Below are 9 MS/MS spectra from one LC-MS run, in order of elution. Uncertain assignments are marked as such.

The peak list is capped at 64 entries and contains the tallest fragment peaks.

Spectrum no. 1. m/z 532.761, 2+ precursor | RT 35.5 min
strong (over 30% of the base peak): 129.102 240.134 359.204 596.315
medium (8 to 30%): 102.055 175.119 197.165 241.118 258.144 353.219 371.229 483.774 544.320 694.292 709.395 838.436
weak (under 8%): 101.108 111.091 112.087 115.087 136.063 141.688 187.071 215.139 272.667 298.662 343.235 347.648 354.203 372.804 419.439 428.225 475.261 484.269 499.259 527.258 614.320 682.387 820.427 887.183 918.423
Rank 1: KEIPAS(+79.97)PSR
Assignment confidence: 98%
Alternatives: n/a
Formula: C42H74N13O17P; Monoisotopic mass: 1063.5063 Da; Cleavages seen: 4 of 8; Protein's organism: Homo sapiens
Peak labels:
y1: 175.119
y3: 359.204
y6: 694.292
y6 2+: 347.648
b2: 258.144
b3: 371.229
y4-H3PO4: 428.225
y5-H3PO4: 499.259
y6-H3PO4: 596.315
y6-H3PO4 2+: 298.662
y7-H3PO4: 709.395
y8-H3PO4: 838.436
b2-H2O: 240.134
b2-NH3: 241.118
b3-H2O: 353.219
b3-NH3: 354.203
a1: 101.108
a3: 343.235
precursor-H3PO4 2+: 483.774
imm(E): 102.055
imm(R-NH3): 112.087

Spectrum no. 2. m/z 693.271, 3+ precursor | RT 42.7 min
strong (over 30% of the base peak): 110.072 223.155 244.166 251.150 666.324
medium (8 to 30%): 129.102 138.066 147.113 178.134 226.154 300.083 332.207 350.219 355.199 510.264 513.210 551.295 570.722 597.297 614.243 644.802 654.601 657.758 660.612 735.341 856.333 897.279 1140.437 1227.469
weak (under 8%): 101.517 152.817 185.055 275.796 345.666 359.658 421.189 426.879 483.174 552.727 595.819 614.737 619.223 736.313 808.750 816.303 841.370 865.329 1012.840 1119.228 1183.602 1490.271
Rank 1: HIVSNDSSDS(+79.97)DDESHEPK
Assignment confidence: 95%
Alternatives: n/a
Formula: C79H121N24O40P; Monoisotopic mass: 2076.7910 Da; Cleavages seen: 9 of 17; Protein's organism: Homo sapiens
Peak labels:
y1: 147.113
y2: 244.166
y4: 510.264
y5: 597.297
y7: 841.370
y7 2+: 421.189
b2: 251.150
b3: 350.219
b5: 551.295
b6: 666.324
b11 2+: 619.223
y1-H2O: 129.102
y2-H2O: 226.154
y3-H2O: 355.199
y9-H3PO4 2+: 513.210
y10-H3PO4: 1140.437
y10-H3PO4 2+: 570.722
y11-H3PO4: 1227.469
y11-H3PO4 2+: 614.243
y12-H3PO4 2+: 657.758
b3-H2O: 332.207
b7-H2O: 735.341
a2: 223.155
precursor-H3PO4 3+: 660.612
imm(H): 110.072

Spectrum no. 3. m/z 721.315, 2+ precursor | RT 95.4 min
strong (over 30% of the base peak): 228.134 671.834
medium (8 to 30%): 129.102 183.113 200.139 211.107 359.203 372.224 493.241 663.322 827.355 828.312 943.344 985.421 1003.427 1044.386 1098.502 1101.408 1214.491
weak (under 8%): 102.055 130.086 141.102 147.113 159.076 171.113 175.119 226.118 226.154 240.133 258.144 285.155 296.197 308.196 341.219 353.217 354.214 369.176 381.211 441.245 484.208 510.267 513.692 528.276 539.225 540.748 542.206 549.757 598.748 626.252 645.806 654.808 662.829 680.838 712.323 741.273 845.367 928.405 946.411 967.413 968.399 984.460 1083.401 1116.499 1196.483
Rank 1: LNLGTDSDSS(+79.97)PQK
Assignment confidence: 98%
Alternatives: n/a
Formula: C55H93N16O27P; Monoisotopic mass: 1440.6134 Da; Cleavages seen: 9 of 12; Protein's organism: Homo sapiens
Peak labels:
y1: 147.113
y3: 372.224
y4: 539.225
y5: 626.252
y7: 828.312
y8: 943.344
y9: 1044.386
y10: 1101.408
y11: 1214.491
b2: 228.134
b3: 341.219
y1-H2O: 129.102
y1-NH3: 130.086
y2-NH3: 258.144
y3-H2O: 354.214
y4-H3PO4: 441.245
y5-H3PO4: 528.276
y8-H3PO4: 845.367
y9-H3PO4: 946.411
y9-H2O 2+: 513.692
y10-H3PO4: 1003.427
y10-H2O: 1083.401
y10-H2O 2+: 542.206
y11-H2O: 1196.483
y11-H2O 2+: 598.748
b2-NH3: 211.107
b4-NH3: 381.211
a2: 200.139
int(GT): 159.076
int(LG): 171.113
int(PQ): 226.118
int(NLG): 285.155

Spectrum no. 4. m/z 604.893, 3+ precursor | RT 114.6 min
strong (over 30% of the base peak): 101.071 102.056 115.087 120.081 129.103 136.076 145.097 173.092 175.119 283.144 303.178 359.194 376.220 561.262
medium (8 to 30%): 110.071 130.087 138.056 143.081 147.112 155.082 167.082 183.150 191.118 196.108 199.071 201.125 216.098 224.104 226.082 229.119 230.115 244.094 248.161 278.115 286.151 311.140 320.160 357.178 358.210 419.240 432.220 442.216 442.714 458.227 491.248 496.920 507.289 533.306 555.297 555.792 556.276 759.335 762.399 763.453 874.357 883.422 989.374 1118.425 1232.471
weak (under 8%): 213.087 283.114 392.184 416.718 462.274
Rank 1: TAFYNEDDS(+79.97)EEEQR
Assignment confidence: 99%
Alternatives: n/a
Formula: C71H102N19O35P; Monoisotopic mass: 1811.6523 Da; Cleavages seen: 6 of 13; Protein's organism: Homo sapiens
Peak labels:
y1: 175.119
y2: 303.178
y3: 432.220
y4: 561.262
b2: 173.092
b3: 320.160
y2-NH3: 286.151
y7-H3PO4: 874.357
y8-H3PO4: 989.374
y9-H3PO4: 1118.425
y10-H3PO4: 1232.471
b2-H2O: 155.082
a2: 145.097
int(NE-CO): 216.098
int(NE-H2O): 226.082
int(NE): 244.094
int(YN): 278.115
int(FY-CO): 283.144
int(FY): 311.140
imm(Q): 101.071
imm(E): 102.056
imm(F): 120.081
imm(Y): 136.076

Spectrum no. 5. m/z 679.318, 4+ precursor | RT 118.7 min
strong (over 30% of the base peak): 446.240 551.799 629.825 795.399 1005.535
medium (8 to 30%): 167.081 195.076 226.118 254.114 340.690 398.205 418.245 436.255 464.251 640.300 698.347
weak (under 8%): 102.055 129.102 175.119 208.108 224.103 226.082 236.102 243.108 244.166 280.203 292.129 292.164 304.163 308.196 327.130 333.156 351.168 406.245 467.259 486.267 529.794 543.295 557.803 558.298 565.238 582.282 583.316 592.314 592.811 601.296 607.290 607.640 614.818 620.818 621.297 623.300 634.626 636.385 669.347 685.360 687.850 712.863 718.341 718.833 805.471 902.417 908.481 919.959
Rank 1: SS(+79.97)PKT(+79.97)PPRRPVPVADC(+57.02)EPPPVDR
Assignment confidence: 45%
Alternatives: S(+79.97)SPKT(+79.97)PPRRPVPVADC(+57.02)EPPPVDR (confidence 35%); S(+79.97)S(+79.97)PKTPPRRPVPVADC(+57.02)EPPPVDR (confidence 10%)
Protein's organism: Homo sapiens
Peak labels (first sequence):
y1: 175.119
y4: 486.267
y5: 583.316
y5 2+: 292.164
y6 2+: 340.690
y18 3+: 685.360
b3-H3PO4: 254.114
imm(E): 102.055

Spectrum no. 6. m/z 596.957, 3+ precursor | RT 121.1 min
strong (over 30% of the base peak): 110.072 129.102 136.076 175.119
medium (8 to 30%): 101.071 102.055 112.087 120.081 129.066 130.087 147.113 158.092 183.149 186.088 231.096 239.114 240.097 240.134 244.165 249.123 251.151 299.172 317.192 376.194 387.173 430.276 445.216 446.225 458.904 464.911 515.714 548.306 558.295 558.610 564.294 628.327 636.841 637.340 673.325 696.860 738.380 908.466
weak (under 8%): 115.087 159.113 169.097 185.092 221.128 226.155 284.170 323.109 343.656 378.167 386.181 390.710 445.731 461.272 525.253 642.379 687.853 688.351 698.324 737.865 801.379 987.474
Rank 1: NAIHTFVQS(+79.97)GSHLAAR
Assignment confidence: 70%
Alternatives: NAIHTFVQSGS(+79.97)HLAAR (confidence 30%)
Protein's organism: Homo sapiens
Peak labels (first sequence):
y1: 175.119
y3: 317.192
y4: 430.276
y5 2+: 284.170
b2: 186.088
b3: 299.172
y6-NH3: 637.340
y8-H3PO4 2+: 390.710
y9-H3PO4: 908.466
y12-H3PO4 2+: 628.327
y13-H3PO4 2+: 696.860
b13-H3PO4 2+: 687.853
a2: 158.092
precursor-H3PO4 3+: 564.294
int(HTF): 386.181
imm(Q): 101.071
imm(H): 110.072
imm(R-NH3): 112.087
imm(F): 120.081
b13-H3PO4 2+ M+1: 688.351

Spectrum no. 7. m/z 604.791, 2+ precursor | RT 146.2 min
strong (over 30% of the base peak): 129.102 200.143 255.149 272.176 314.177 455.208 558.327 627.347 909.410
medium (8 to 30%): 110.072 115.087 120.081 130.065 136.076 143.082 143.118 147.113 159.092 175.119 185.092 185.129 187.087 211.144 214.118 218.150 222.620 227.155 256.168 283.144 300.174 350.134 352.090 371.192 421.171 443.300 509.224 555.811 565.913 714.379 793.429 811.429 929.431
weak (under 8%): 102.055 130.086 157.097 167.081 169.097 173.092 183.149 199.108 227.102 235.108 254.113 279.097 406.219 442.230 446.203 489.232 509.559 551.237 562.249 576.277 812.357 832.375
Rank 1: WLPSS(+79.97)PSGVAK
Assignment confidence: 95%
Alternatives: n/a
Formula: C52H82N13O18P; Monoisotopic mass: 1207.5638 Da; Cleavages seen: 5 of 10; Protein's organism: Homo sapiens
Peak labels:
y1: 147.113
y2: 218.150
y6: 558.327
y8: 812.357
y9: 909.410
y9 2+: 455.208
b2: 300.174
y1-H2O: 129.102
y1-NH3: 130.086
y7-H3PO4: 627.347
y7-H3PO4 2+: 314.177
y8-H3PO4: 714.379
y9-H3PO4: 811.429
y9-H3PO4 2+: 406.219
y9-H2O 2+: 446.203
a2: 272.176
int(GV): 157.097
int(PS-H2O): 167.081
int(LP-CO): 183.149
int(PS): 185.092
int(LP): 211.144
int(PSS(+79.97)): 352.090
imm(W): 159.092

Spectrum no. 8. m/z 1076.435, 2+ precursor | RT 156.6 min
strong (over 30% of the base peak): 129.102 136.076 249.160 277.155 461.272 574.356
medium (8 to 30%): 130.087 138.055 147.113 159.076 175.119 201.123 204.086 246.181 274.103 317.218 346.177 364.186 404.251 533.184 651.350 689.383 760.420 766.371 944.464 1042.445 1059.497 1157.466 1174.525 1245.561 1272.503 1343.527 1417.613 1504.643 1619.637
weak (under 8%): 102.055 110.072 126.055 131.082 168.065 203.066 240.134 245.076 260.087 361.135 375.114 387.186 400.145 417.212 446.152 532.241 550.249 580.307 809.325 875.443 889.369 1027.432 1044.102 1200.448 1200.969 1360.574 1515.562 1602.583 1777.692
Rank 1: YLSADSGDADDS(+79.97)DADLGSAVK
Assignment confidence: 99%
Alternatives: n/a
Formula: C84H131N22O42P; Monoisotopic mass: 2150.8529 Da; Cleavages seen: 16 of 20; Protein's organism: Homo sapiens
Peak labels:
y1: 147.113
y2: 246.181
y3: 317.218
y4: 404.251
y5: 461.272
y6: 574.356
y7: 689.383
y8: 760.420
y9: 875.443
y10: 1042.445
y11: 1157.466
y12: 1272.503
y13: 1343.527
b2: 277.155
b3: 364.186
b5: 550.249
b8: 809.325
y1-H2O: 129.102
y1-NH3: 130.087
y10-H3PO4: 944.464
y11-H3PO4: 1059.497
y12-H3PO4: 1174.525
y13-H3PO4: 1245.561
y14-H3PO4: 1360.574
y15-H3PO4: 1417.613
y16-H3PO4: 1504.643
y19-H3PO4 2+: 889.369
b3-H2O: 346.177
b4-H2O: 417.212
b5-H2O: 532.241
a2: 249.160
int(SA-CO): 131.082
int(SA): 159.076
int(LS): 201.123
int(DS): 203.066
int(DSG): 260.087
int(SAD): 274.103
int(SADS): 361.135
int(DSGD): 375.114
int(LSAD): 387.186
imm(Y): 136.076

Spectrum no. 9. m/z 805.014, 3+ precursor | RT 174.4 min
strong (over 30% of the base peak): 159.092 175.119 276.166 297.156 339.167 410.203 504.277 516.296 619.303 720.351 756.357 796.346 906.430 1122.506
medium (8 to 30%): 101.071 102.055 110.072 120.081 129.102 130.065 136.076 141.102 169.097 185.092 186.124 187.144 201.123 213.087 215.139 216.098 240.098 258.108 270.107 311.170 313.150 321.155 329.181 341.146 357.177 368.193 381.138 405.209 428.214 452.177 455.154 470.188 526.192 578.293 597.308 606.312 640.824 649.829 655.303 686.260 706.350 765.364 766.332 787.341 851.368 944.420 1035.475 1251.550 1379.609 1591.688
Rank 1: SS(+79.97)TVAPAQPDGAESEWTDVETR
Assignment confidence: 50%
Alternatives: S(+79.97)STVAPAQPDGAESEWTDVETR (confidence 25%); SST(+79.97)VAPAQPDGAESEWTDVETR (confidence 20%)
Protein's organism: Homo sapiens
Peak labels (first sequence):
y1: 175.119
y2: 276.166
y3: 405.209
y4: 504.277
y5: 619.303
y6: 720.351
y7: 906.430
y8: 1035.475
y9: 1122.506
y10: 1251.550
y12: 1379.609
y14: 1591.688
y14 2+: 796.346
y17 2+: 944.420
b4: 455.154
b5: 526.192
y14-H2O 2+: 787.341
y15-H2O 2+: 851.368
b3-H3PO4: 258.108
b4-H3PO4: 357.177
b5-H3PO4: 428.214
int(AP-CO): 141.102
int(AP): 169.097
int(PD-CO): 185.092
int(TV): 201.123
int(PD): 213.087
int(PDG): 270.107
int(PAQ): 297.156
int(QPD): 341.146
int(APAQ): 368.193
int(PDGAE): 470.188
imm(Q): 101.071
imm(E): 102.055
imm(W): 159.092

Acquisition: In terms of species, the sample is from Homo sapiens. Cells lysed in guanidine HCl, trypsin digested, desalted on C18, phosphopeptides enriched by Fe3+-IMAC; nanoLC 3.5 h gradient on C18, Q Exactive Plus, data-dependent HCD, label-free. Conditions of this sample: health: multiple myeloma; strain: MM.1S; extract: phosphopeptide enrichment (Fe3+-IMAC). The proteins had been digested by trypsin. MS2 spectra: HCD, acquired on Q Exactive Plus.